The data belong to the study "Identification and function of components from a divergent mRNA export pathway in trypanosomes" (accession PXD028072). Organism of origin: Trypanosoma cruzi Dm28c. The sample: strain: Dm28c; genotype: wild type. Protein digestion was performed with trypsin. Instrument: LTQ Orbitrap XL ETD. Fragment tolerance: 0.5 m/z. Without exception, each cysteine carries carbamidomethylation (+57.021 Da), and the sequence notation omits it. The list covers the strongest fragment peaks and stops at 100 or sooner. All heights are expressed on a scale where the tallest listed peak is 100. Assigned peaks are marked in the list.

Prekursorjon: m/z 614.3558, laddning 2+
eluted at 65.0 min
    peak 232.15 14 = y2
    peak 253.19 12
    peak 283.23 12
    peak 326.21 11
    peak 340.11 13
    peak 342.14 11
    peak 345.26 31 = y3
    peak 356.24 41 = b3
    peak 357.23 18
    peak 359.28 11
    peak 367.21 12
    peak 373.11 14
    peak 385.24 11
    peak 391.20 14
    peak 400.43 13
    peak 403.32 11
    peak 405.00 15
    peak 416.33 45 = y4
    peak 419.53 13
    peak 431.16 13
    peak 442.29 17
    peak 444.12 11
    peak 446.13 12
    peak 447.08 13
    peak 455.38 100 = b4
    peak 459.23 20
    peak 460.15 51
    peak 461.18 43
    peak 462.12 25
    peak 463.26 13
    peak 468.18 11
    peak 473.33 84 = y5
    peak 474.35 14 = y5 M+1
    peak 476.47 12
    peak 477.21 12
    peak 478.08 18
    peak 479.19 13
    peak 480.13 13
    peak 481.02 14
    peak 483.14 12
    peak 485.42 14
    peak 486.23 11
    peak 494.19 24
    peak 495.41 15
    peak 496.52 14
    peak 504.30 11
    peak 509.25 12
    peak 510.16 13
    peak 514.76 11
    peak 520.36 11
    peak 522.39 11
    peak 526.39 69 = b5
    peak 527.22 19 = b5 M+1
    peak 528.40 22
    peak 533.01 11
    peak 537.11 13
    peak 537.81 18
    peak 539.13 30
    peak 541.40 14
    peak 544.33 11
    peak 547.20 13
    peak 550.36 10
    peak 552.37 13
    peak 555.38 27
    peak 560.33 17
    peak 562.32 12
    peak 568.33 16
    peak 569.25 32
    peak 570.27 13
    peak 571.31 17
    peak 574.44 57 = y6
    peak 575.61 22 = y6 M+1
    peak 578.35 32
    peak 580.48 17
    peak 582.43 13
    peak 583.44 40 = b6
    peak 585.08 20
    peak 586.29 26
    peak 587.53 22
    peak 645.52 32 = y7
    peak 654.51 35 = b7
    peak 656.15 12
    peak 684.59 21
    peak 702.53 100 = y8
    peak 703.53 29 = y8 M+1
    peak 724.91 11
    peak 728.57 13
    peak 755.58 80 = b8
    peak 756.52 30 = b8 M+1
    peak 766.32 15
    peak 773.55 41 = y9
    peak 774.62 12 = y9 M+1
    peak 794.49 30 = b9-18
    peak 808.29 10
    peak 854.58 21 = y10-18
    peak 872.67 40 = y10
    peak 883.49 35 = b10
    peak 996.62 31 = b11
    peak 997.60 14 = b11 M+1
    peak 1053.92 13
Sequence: [Acetyl]-SLIVAGATGAIGR - confident
Modified residues: acetylation on the N-terminus
Molecular formula: C53H94N16O17
Share of listed intensity explained: 48%
Bond coverage: 9 of 12
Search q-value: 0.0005
Organism: Trypanosoma cruzi